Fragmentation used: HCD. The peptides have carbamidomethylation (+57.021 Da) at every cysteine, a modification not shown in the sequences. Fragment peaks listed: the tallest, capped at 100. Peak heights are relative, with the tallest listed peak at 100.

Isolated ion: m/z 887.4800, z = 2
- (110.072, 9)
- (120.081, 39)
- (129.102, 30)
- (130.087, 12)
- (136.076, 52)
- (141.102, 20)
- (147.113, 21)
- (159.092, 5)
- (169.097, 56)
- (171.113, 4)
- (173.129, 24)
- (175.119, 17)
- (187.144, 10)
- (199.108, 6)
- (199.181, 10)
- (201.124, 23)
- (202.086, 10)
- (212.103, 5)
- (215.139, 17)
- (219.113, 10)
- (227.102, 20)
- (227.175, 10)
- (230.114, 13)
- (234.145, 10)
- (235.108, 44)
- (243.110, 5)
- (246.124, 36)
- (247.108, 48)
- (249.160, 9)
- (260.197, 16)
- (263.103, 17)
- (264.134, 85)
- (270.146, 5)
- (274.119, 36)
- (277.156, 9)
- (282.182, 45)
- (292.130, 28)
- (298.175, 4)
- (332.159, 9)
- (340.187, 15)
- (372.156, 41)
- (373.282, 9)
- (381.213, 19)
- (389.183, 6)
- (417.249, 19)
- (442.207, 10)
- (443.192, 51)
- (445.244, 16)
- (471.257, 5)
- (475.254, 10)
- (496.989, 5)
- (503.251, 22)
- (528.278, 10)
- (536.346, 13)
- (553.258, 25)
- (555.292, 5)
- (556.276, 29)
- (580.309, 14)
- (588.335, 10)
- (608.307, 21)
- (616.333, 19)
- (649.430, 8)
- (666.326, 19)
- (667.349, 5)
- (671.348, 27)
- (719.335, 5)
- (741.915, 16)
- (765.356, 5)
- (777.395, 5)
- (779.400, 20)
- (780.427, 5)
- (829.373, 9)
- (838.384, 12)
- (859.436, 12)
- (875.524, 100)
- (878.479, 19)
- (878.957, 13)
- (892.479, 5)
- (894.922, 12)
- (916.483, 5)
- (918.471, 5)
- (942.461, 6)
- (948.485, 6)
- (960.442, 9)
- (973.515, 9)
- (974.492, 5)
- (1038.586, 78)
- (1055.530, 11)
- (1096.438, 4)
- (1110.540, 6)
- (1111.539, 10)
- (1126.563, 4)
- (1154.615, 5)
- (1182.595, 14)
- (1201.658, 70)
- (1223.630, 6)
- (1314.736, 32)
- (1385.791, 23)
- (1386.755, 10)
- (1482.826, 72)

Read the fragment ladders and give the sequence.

The precursor ion at m/z 887.4800 carries charge 2+, so its neutral mass is 1772.945 Da.

y series, C-terminal residue first, counted from water plus a proton (19.018):
y1 147.113: +128.095 = K
y2 260.197: +113.084 = L/I
y3 373.282: +113.085 = L/I
y4 536.346: +163.064 = Y
y5 649.430: +113.084 = L/I
y7 875.524: +226.094 = perhaps E + P (order unknown)
y8 1038.586: +163.062 = Y
y9 1201.658: +163.072 = Y
y10 1314.736: +113.078 = L/I
y12 1482.826: +168.090 = perhaps A + P (order unknown)
Remainder from the last y ion to MH+: 291.13 = perhaps Q + Y (order unknown)

The b-ion series, read from the N-terminus, with a start of 1.007 (one proton):
b2 292.130: +291.123 = perhaps Q + Y (order unknown)
b3 389.183: +97.053 = P

b 389.183 plus y 1314.736 differs from the neutral mass plus two protons by 71.04 = A

Combined: (291.123 Da)PALYY(226.094 Da)LYLLK. These steps give only the mass of each gap. Mass does not tell L from I, so L stands for either.

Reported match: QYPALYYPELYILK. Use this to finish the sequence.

QY weighs 291.122, for the gap of 291.123.
PE weighs 226.095, for the gap of 226.094.
Whole peptide: calculated 1772.939 Da, measured 1772.945.

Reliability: 0.99
What each peak is: 147.113 y(1), 260.197 y(2), 373.282 y(3), 536.346 y(4), 649.430 y(5), 875.524 y(7), 1038.586 y(8), 1201.658 y(9), 1314.736 y(10), 1482.826 y(12), 741.915 y(12)²⁺, 292.130 b(2), 389.183 b(3), 129.102 y(1)-H2O, 130.087 y(1)-NH3, 274.119 b(2)-H2O, 372.156 b(3)-NH3, 442.207 b(4)-H2O, 443.192 b(4)-NH3, 555.292 b(5)-H2O, 556.276 b(5)-NH3, 719.335 b(6)-NH3, 264.134 a(2), 878.479 p-H2O²⁺, 878.957 p-NH3²⁺, 141.102 int PA-CO, 169.097 int PA, 199.108 int PE-CO, 199.181 int IL-CO, 227.102 int PE, 227.175 int IL, 249.160 int LY-CO, 277.156 int LY, 282.182 int PAL, 332.159 int YPA, 340.187 int PEL, 445.244 int YPAL, 503.251 int YPEL, 608.307 int PALYY, 616.333 int PELYI, 136.076 immonium Y